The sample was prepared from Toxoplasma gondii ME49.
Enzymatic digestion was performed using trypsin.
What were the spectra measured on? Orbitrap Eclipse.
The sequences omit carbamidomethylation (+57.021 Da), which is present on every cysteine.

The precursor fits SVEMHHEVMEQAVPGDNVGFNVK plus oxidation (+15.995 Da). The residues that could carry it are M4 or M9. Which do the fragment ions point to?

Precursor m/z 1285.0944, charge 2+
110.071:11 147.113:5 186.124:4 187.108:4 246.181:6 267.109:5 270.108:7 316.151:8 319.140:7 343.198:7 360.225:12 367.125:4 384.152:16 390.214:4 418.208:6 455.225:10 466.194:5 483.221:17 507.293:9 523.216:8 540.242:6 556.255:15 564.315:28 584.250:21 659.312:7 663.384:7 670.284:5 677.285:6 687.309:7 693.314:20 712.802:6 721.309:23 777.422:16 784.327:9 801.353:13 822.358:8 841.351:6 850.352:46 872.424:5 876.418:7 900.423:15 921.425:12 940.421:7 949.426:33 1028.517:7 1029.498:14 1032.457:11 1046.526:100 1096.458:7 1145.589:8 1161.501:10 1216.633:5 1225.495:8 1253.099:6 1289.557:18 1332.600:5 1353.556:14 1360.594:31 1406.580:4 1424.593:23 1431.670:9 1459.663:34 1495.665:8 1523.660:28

The ions b_6 at 721.309, b_7 at 850.352 and b_8 at 949.426 fit M9 and not M4. The modification resides on M9; written in full, SVEMHHEVM[Oxidation]EQAVPGDNVGFNVK.

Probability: 99%
Assignments:
mz,ion
147.113,y_1
246.181,y_2
360.225,y_3
507.293,y_4
564.315,y_5
663.384,y_6
777.422,y_7
1046.526,y_10
1145.589,y_11
1216.633,y_12
187.108,b_2
316.151,b_3
584.250,b_5
721.309,b_6
850.352,b_7
949.426,b_8
1096.458,b_9
1225.495,b_10
1353.556,b_11
677.285,b_11++
1424.593,b_12
712.802,b_12++
1523.660,b_13
343.198,y_3-NH3
1028.517,y_10-H2O
1029.498,y_10-NH3
1032.457,b_9-CH4SO
1161.501,b_10-CH4SO
1289.557,b_11-CH4SO
1360.594,b_12-CH4SO
1406.580,b_12-H2O
1459.663,b_13-CH4SO
556.255,a_5
693.314,a_6
822.358,a_7
921.425,a_8
1495.665,a_13
1253.099,p-CH4SO++
267.109,internal HE
270.108,internal PGD
319.140,internal GFN
384.152,internal PGDN
418.208,internal NVGF
483.221,internal PGDNV
540.242,internal PGDNVG
110.071,Imm-H